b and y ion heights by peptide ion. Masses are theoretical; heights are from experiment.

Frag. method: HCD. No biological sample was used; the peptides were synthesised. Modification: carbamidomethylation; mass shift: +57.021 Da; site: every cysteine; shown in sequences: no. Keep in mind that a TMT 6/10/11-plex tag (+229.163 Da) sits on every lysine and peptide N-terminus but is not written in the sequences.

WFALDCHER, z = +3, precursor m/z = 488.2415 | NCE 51
175.119: 55 <y1>
221.114: 8 <y3²⁺>
304.162: 26 <y2>
416.250: 100 <b1>
441.220: 12 <y3>
563.318: 54 <b2>
601.251: 12 <y4>
634.355: 12 <b3>
716.278: 4 <y5>
862.466: 1 <b5>

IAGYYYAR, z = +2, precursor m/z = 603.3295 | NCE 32
175.119: 89 <y1>
246.156: 7 <y2>
343.254: 49 <b1>
409.219: 5 <y3>
414.291: 19 <b2>
471.313: 18 <b3>
572.283: 3 <y4>
634.376: 59 <b4>
792.367: 28 <y6>
797.440: 100 <b5>
863.405: 85 <y7>
960.503: 45 <b6>
1031.540: 31 <b7>

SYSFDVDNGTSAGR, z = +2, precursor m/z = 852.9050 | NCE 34
175.119: 17 <y1>
232.140: 5 <y2>
303.178: 6 <y3>
317.202: 36 <b1>
390.210: 6 <y4>
480.266: 21 <b2>
491.257: 3 <y5>
548.279: 9 <y6>
567.298: 22 <b3>
662.322: 100 <y7>
714.366: 12 <b4>
777.349: 9 <y8>
829.393: 68 <b5>
876.417: 53 <y9>
928.461: 15 <b6>
991.444: 8 <y10>
1043.488: 34 <b7>
1138.512: 8 <y11>
1157.531: 5 <b8>
1214.553: 3 <b9>
1225.544: 10 <y12>
1388.608: 6 <y13>
1402.632: 1 <b11>
1530.691: 2 <b13>